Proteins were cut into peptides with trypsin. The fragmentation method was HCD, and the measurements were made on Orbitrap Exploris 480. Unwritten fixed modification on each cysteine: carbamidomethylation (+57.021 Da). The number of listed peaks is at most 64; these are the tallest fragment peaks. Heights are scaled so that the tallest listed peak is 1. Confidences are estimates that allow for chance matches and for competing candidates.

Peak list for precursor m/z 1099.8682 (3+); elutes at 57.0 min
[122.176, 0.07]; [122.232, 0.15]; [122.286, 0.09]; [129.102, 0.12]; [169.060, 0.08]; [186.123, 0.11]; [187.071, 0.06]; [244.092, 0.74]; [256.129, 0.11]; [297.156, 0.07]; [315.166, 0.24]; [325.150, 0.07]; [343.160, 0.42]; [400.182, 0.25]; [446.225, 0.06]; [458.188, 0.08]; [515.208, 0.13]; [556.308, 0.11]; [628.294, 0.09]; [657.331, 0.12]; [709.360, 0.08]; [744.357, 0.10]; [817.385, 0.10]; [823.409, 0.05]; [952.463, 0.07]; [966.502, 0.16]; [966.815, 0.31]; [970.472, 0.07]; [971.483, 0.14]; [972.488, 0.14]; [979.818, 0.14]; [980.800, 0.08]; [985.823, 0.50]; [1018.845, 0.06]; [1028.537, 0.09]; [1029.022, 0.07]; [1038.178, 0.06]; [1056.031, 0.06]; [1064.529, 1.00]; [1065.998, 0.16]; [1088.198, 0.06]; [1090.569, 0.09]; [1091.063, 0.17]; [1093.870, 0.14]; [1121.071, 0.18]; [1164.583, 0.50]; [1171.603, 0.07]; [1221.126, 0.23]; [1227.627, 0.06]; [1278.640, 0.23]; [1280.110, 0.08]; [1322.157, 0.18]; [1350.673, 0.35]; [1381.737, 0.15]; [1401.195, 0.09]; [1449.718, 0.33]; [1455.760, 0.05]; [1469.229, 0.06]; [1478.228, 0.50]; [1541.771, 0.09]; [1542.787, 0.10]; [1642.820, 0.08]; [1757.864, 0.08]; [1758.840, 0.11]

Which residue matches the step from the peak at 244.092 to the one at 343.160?
The observed gap, 99.068, agrees with the residue mass of valine (V), 99.068.

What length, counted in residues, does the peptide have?
31 residues in total.

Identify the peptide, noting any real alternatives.
(ac)-SGGVGPTGSDISLPQEQEVGHKEPQEQHSLK (very strong, 99%)

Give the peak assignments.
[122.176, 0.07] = unassigned; [122.232, 0.15] = unassigned; [122.286, 0.09] = unassigned; [129.102, 0.12] = y1-H2O+; [169.060, 0.08] = b2-H2O+; [186.123, 0.11] = unassigned; [187.071, 0.06] = b2+; [244.092, 0.74] = b3+; [256.129, 0.11] = int GPT; [297.156, 0.07] = unassigned; [315.166, 0.24] = a4+; [325.150, 0.07] = b4-H2O+; [343.160, 0.42] = b4+; [400.182, 0.25] = b5+; [446.225, 0.06] = unassigned; [458.188, 0.08] = int PTGSD; [515.208, 0.13] = int QEQE; [556.308, 0.11] = unassigned; [628.294, 0.09] = unassigned; [657.331, 0.12] = unassigned; [709.360, 0.08] = y12++; [744.357, 0.10] = unassigned; [817.385, 0.10] = unassigned; [823.409, 0.05] = y14++; [952.463, 0.07] = unassigned; [966.502, 0.16] = y8+; [966.815, 0.31] = unassigned; [970.472, 0.07] = unassigned; [971.483, 0.14] = unassigned; [972.488, 0.14] = unassigned; [979.818, 0.14] = unassigned; [980.800, 0.08] = unassigned; [985.823, 0.50] = unassigned; [1018.845, 0.06] = y28+++; [1028.537, 0.09] = unassigned; [1029.022, 0.07] = unassigned; [1038.178, 0.06] = unassigned; [1056.031, 0.06] = y18-NH3++; [1064.529, 1.00] = y18++; [1065.998, 0.16] = unassigned; [1088.198, 0.06] = unassigned; [1090.569, 0.09] = unassigned; [1091.063, 0.17] = unassigned; [1093.870, 0.14] = prec-H2O+++; [1121.071, 0.18] = y19++; [1164.583, 0.50] = y20++; [1171.603, 0.07] = unassigned; [1221.126, 0.23] = y21++; [1227.627, 0.06] = unassigned; [1278.640, 0.23] = y22++; [1280.110, 0.08] = unassigned; [1322.157, 0.18] = y23++; [1350.673, 0.35] = y24++; [1381.737, 0.15] = unassigned; [1401.195, 0.09] = y25++; [1449.718, 0.33] = y26++; [1455.760, 0.05] = unassigned; [1469.229, 0.06] = y27-H2O++; [1478.228, 0.50] = y27++; [1541.771, 0.09] = unassigned; [1542.787, 0.10] = unassigned; [1642.820, 0.08] = unassigned; [1757.864, 0.08] = unassigned; [1758.840, 0.11] = unassigned